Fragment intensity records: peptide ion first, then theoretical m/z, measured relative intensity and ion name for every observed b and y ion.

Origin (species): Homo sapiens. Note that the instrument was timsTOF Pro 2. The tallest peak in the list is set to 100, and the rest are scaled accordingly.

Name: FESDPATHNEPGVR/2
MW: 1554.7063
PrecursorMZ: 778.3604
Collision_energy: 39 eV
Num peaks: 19
277.118 20 b2
364.150 12 b3
428.262 100 y4
479.177 22 b4
557.304 24 y5
576.230 18 b5
647.267 27 b6
671.347 24 y6
748.315 10 b7
808.406 46 y7
885.374 9 b8
909.454 23 y8
980.491 12 y9
999.417 39 b9
1077.544 14 y10
1128.459 23 b10
1192.571 17 y11
1225.512 14 b11
1279.603 20 y12

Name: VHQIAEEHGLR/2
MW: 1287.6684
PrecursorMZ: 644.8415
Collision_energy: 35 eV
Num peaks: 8
237.135 81 b2
365.193 100 b3
478.277 84 b4
482.283 89 y4
740.369 62 y6
811.406 100 y7
924.490 41 y8
1052.548 41 y9

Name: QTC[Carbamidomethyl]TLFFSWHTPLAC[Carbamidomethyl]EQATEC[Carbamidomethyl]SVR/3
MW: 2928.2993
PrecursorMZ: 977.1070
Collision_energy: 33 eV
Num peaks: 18
361.219 67 y3
521.250 24 y4
650.293 95 y5
705.319 100 b11++
751.340 31 y6
751.344 45 b6
810.387 71 b13++
925.921 93 b15++
950.436 27 y8
990.443 70 b16++
1016.454 81 y17++
1054.472 85 b17++
1089.988 37 y18++
1089.990 77 b18++
1163.523 57 y19++
1205.036 36 b20++
1239.509 26 y10
1350.604 59 y22++

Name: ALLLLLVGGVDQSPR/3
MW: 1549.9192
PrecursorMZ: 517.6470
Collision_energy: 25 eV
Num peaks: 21
272.172 41 y2
298.213 26 b3
301.648 32 y5++
351.182 28 y6++
359.204 30 y3
408.204 35 y8++
411.297 37 b4
457.738 38 y9++
487.262 52 y4
524.381 26 b5
602.289 47 y5
637.465 20 b6
683.906 16 y13++
701.358 20 y6
736.533 33 b7
758.379 21 y7
815.401 100 y8
850.576 19 b9
914.469 22 y9
1027.553 11 y10
1140.637 17 y11

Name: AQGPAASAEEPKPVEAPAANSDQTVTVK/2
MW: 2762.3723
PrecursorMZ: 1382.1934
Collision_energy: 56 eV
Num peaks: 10
446.297 99 y4
547.345 95 y5
583.283 77 b7
675.404 68 y6
783.363 65 b9
877.463 100 y8
912.406 80 b10
1137.553 59 b12
1230.632 41 y12
1430.712 52 y14

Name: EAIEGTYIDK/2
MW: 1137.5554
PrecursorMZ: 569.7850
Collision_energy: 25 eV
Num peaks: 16
201.087 20 b2
262.140 17 y2
314.171 13 b3
375.224 20 y3
443.214 22 b4
500.235 13 b5
538.287 32 y4
601.283 11 b6
639.335 32 y5
696.356 49 y6
764.346 6 b7
825.399 100 y7
877.430 6 b8
938.483 48 y8
992.457 7 b9
1009.520 20 y9

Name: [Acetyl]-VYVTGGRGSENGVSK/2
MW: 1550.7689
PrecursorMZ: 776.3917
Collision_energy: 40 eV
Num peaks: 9
619.309 94 b6
720.352 78 y7
777.374 40 y8
919.463 95 b9
990.496 100 y10
1047.518 47 y11
1048.506 40 b10
1162.549 86 b11
1219.570 37 b12

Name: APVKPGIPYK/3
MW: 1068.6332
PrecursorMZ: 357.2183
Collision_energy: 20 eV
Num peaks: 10
310.176 66 y2
401.745 100 y7++
407.229 53 y3
451.279 52 y8++
499.805 85 y9++
577.334 54 y5
663.419 38 b7
674.387 52 y6
802.482 44 y7
901.551 45 y8

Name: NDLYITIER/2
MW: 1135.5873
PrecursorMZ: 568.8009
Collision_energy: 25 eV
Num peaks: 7
230.077 45 b2
343.161 30 b3
506.225 27 b4
518.293 94 y4
619.309 11 b5
631.377 100 y5
794.441 25 y6

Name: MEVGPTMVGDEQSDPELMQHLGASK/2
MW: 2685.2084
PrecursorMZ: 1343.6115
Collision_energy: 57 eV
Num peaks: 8
746.321 86 b7
845.390 100 b8
1017.438 35 b10
1113.572 13 y10
1210.625 62 y11
1325.652 39 y12
1476.598 18 b14
1669.785 76 y15

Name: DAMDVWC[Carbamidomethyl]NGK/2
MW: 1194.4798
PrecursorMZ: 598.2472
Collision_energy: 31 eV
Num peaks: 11
318.177 80 y3
433.139 100 b4
478.208 62 y4
532.207 63 b5
664.287 42 y5
718.286 38 b6
763.356 45 y6
878.317 79 b7
878.383 82 y7
1009.423 53 y8
1080.460 61 y9

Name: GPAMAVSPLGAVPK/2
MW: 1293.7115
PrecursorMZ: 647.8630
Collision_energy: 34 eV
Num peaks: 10
428.196 77 b5
471.293 98 y5
527.265 87 b6
614.297 40 b7
681.429 55 y7
768.461 39 y8
867.530 62 y9
938.567 86 y10
952.492 52 b11
1069.607 100 y11

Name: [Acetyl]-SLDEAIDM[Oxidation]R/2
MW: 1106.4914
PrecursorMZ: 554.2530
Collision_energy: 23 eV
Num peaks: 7
358.161 100 b3
487.203 56 b4
550.265 74 y4
558.241 84 b5
621.302 91 y5
750.345 95 y6
978.456 94 y8

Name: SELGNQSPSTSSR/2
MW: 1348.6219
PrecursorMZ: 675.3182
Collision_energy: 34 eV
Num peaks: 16
217.082 31 b2
330.166 45 b3
349.183 41 y3
387.187 24 b4
450.231 27 y4
501.230 21 b5
537.263 50 y5
629.289 28 b6
634.315 100 y6
716.321 20 b7
721.348 62 y7
813.374 14 b8
849.406 15 y8
963.449 14 y9
1020.470 19 y10
1133.555 16 y11